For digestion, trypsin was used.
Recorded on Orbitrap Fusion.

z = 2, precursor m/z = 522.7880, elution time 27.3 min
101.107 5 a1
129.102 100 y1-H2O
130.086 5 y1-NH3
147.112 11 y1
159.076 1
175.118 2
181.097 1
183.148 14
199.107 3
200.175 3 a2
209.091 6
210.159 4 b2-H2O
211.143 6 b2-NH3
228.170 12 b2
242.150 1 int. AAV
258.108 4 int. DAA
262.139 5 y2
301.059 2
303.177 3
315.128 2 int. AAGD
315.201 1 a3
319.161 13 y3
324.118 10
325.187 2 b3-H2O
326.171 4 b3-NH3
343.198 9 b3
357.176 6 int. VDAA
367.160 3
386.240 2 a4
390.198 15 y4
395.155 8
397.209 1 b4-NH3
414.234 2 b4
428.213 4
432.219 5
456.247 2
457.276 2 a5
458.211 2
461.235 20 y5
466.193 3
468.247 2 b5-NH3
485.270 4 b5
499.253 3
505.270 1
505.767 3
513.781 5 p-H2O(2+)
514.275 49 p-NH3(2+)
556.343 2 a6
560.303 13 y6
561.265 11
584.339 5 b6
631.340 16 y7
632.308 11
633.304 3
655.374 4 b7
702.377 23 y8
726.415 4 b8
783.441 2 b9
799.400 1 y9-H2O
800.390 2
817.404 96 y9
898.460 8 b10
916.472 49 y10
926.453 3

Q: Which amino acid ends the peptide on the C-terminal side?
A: The residue is lysine (K).

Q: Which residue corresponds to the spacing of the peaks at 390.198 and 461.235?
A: They sit 71.037 apart, and that matches alanine (A) (residue mass 71.037).

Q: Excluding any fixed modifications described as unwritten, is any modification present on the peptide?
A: No modifications to list.

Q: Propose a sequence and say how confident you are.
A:
1. KVDAAVAAGDK (prob. 99%)